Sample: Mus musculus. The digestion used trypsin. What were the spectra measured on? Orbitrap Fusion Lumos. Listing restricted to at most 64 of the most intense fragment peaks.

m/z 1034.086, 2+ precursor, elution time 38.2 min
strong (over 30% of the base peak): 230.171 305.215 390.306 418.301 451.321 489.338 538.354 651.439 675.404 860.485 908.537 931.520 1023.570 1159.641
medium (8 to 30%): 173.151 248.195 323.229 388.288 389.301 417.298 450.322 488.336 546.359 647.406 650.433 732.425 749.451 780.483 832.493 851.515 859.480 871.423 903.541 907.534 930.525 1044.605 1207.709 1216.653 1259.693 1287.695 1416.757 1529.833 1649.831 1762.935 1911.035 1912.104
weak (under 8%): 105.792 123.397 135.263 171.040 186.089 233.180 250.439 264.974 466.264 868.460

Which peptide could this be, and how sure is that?
(tmtpro)-LAGEGQAIDGAELSK(tmtpro) (very high, 99%)

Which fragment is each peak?
418.301: b1
931.520: b7
908.537: y6
860.485: b6
538.354: y2
451.321: y1
305.215: intact tag
651.439: y3
489.338: b2
675.404: b4
390.306: a1
1159.641: b9
1023.570: y7
732.425: b5
1044.605: b8
780.483: y4
546.359: b3
832.493: a6
1287.695: b11
647.406: a4
1216.653: b10
851.515: y5
1259.693: a11
1529.833: b13
186.089: internal-GQ